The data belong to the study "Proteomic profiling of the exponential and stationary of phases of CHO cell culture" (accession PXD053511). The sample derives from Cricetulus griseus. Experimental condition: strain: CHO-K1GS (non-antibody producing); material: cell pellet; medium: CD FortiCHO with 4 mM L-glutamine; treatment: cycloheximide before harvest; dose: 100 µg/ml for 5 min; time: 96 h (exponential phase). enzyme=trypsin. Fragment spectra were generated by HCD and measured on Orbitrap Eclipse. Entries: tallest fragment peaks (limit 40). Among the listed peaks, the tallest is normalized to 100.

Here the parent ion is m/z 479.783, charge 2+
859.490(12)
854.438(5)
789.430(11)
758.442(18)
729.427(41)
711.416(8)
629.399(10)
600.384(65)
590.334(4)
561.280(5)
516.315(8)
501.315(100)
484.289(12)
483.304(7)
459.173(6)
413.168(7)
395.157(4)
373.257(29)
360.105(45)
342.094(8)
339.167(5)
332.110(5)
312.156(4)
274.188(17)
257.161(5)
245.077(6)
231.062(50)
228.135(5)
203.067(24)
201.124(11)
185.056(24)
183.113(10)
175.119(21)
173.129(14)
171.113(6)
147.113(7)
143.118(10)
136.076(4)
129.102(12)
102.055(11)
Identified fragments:
ion	m/z
y1 +K	147.113
y4 +LQQ	516.315
y5 +L	629.399
y6 +E	758.442
y7 +T	859.490
b2 +VT	201.124
y1-H2O	129.102
y2-H2O	257.161
b2-H2O	183.113
b3-H2O	312.156
a2	173.129
E immonium	102.055
Sequences that fit:
#1 VTELLQQK	90%
Calculated monoisotopic mass: 957.5495 Da
Matched intensity: 18%
Cleavages seen: 5 of 7
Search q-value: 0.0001
Observed mass: 957.551 Da
Order taken from the database: L5-Q7
Another precursor seems to contribute: DDEVQVVR (2+, m/z 480.24): y1 175.119, b2 231.062, y2 274.188, b3 360.105, y3 373.257, b4 459.173, y4 501.315, y5 600.384, y6 729.427